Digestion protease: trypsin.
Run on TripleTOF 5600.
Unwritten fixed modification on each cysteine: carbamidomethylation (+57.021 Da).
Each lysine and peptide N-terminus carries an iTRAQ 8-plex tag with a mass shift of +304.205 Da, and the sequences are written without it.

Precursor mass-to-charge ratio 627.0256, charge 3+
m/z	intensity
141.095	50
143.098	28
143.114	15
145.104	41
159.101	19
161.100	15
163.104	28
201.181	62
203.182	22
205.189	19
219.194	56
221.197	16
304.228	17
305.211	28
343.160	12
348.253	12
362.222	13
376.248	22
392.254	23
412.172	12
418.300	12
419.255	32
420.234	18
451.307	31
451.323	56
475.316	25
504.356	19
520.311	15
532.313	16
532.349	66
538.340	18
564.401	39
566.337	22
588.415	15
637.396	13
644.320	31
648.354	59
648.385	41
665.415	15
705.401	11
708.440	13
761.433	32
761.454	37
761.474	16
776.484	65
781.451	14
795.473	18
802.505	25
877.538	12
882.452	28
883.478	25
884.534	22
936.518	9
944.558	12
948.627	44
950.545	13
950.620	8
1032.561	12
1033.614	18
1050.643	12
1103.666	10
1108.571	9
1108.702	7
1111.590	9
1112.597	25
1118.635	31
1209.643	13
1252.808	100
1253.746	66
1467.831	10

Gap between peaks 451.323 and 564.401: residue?
Subtraction gives 113.078, which matches the residue mass of leucine or isoleucine (L/I) (113.084).

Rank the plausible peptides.
SQQLPGSTPDIK (confidence 0.98)

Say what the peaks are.
* 392.254 = b1
* 451.323 = y1
* 520.311 = b2
* 564.401 = y2
* 648.354 = b3
* 761.454 = b4
* 776.484 = y4
* 877.538 = y5
* 1118.635 = y8